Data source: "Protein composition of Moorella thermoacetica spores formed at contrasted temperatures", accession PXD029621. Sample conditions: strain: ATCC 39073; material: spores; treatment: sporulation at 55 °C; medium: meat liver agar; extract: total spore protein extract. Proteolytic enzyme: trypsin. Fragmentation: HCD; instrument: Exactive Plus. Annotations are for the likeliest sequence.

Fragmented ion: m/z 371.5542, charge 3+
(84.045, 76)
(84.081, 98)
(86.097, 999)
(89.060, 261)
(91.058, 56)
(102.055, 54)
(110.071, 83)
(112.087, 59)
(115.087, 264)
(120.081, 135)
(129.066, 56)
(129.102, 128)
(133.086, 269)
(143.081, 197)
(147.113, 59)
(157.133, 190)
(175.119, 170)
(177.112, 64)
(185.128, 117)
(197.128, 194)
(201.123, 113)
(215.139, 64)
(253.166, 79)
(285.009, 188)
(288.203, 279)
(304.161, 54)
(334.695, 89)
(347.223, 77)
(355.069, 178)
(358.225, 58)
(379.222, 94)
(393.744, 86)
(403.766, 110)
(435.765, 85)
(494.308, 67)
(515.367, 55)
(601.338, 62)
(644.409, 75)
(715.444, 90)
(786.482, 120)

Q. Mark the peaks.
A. 147.113 (y1) | 601.338 (y5) | 379.222 (y6^2) | 435.765 (y7^2) | 129.102 (y1-H2O) | 347.223 (y6-CH4SO^2) | 403.766 (y7-CH4SO^2) | 494.308 (b4-H2O) | 102.055 (a1) | 215.139 (a2) | 84.045 (Imm-E-H2O) | 84.081 (Imm-K-NH3) | 86.097 (Imm-L/I) | 112.087 (Imm-R-NH3)

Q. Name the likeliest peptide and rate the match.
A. EILRPPLM(ox)K
Assignment confidence: 99%
Runners-up: n/a
Apparently also in the isolation window: AAALAAEVIKR (3+, m/z 371.56): 143.081 (b2) | 175.119 (y1) | 515.367 (y4) | 644.409 (y5) | 715.444 (y6) | 786.482 (y7)